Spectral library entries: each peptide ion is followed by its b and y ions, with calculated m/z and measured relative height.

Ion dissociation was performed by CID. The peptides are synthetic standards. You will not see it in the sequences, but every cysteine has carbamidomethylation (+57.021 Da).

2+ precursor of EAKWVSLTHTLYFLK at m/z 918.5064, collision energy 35
260.197   1 y2; 329.182   4 b3; 407.265   12 y3; 407.727   12 b7^2+; 458.250   1 b8^2+
461.263   1 y7^2+; 515.261   19 b4; 568.329   10 y9^2+; 570.329   20 y4; 577.304   1 b10^2+
611.845   3 y10^2+; 614.330   32 b5; 633.846   3 b11^2+; 661.379   3 y11^2+; 683.413   15 y5
701.362   7 b6; 715.377   8 b12^2+; 754.419   25 y12^2+; 784.460   25 y6; 788.912   13 b13^2+
814.446   16 b7; 818.466   36 y13^2+; 845.454   34 b14^2+; 853.985   16 y14^2+; 921.519   1 y7
1022.567   43 y8; 1052.552   7 b9; 1135.651   26 y9; 1153.600   5 b10; 1222.683   100 y10
1266.684   12 b11; 1321.751   57 y11; 1429.747   14 b12; 1507.831   29 y12; 1576.816   6 b13
1689.900   3 b14

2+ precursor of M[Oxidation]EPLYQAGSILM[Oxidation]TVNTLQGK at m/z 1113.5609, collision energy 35
332.193   2 y3; 374.138   2 b3; 445.277   4 y4; 487.222   5 b4; 546.325   6 y5
617.347   1 y11^2+; 650.285   9 b5; 660.367   21 y6; 660.863   21 y12^2+; 689.374   1 y13^2+
759.436   7 y7; 778.344   12 b6; 788.922   1 y15^2+; 849.381   12 b7; 860.484   19 y8
870.453   2 y16^2+; 906.403   4 b8; 926.995   3 y17^2+; 975.522   100 y18^2+; 993.435   9 b9
1007.519   27 y9; 1040.043   3 y19^2+; 1106.519   1 b10; 1120.603   14 y10; 1219.603   11 b11
1233.687   11 y11; 1320.719   12 y12; 1366.638   8 b12; 1377.741   36 y13; 1448.778   33 y14
1467.686   3 b13; 1566.754   8 b14; 1576.836   20 y15; 1680.797   4 b15; 1739.900   9 y16
1781.845   2 b16; 1852.984   1 y17; 1894.929   4 b17; 1950.036   2 y18

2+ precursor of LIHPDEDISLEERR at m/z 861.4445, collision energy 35
331.220   13 y2; 364.234   55 b3; 410.695   1 b7^2+; 451.756   7 y7^2+; 460.263   14 y3
461.287   4 b4; 467.237   1 b8^2+; 509.270   2 y8^2+; 567.295   1 b10^2+; 573.791   14 y9^2+
576.314   50 b5; 589.305   2 y4; 631.305   8 y10^2+; 631.817   8 b11^2+; 679.831   73 y11^2+
696.338   1 b12^2+; 702.389   5 y5; 705.357   15 b6; 748.360   54 y12^2+; 774.389   3 b13^2+
789.421   11 y6; 804.902   9 y13^2+; 820.384   85 b7; 902.505   100 y7; 933.468   9 b8
1017.532   19 y8; 1020.500   3 b9; 1133.584   3 b10; 1146.575   65 y9; 1261.602   4 y10
1262.626   29 b11; 1358.655   29 y11; 1391.669   31 b12; 1495.714   1 y12; 1547.770   29 b13